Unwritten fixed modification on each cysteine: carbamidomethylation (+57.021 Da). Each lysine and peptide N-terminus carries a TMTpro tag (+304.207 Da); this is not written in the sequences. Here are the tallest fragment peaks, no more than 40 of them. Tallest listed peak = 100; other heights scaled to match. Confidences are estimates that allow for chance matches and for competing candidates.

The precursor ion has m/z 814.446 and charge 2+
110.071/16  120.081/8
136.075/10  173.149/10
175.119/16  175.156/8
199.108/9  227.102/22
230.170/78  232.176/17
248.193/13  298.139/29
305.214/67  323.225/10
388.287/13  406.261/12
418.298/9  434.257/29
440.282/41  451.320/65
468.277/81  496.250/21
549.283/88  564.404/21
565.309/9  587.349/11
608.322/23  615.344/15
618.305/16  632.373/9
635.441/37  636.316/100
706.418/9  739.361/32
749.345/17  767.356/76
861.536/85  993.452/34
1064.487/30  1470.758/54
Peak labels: {"451.320": "y1", "564.404": "y2", "635.441": "y3", "861.536": "y5", "434.257": "b1", "549.283": "b2", "636.316": "b3", "767.356": "b4", "993.452": "b6", "1064.487": "b7", "618.305": "b3-H2O", "749.345": "b4-H2O", "406.261": "a1", "608.322": "a3", "739.361": "a4", "199.108": "internal-PE-CO", "227.102": "internal-PE", "298.139": "internal-PEA", "305.214": "tag ion"}
Putative peptide: EDSMPEALK
Match confidence: firm, 99%
Chemical formula: C58[13C]14H120N12[15N]4O23S | Theoretical neutral mass: 1626.8784 Da | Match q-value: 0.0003 | Source protein: FERM, ARHGEF and pleckstrin domain-containing protein 1 (Farp1, F8VPU2) | Residues: 575-583 | Observed mass: 1626.877 Da | Order not shown by the fragments: P5-E6

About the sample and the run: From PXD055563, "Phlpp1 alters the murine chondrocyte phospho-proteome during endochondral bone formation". Sampled organism(s): Mus musculus. Recorded for this sample: material: chondrocytes; extract: total protein (unenriched); fraction: 06. Cleavage enzyme: trypsin. The mass spectrometer was Orbitrap Fusion Lumos.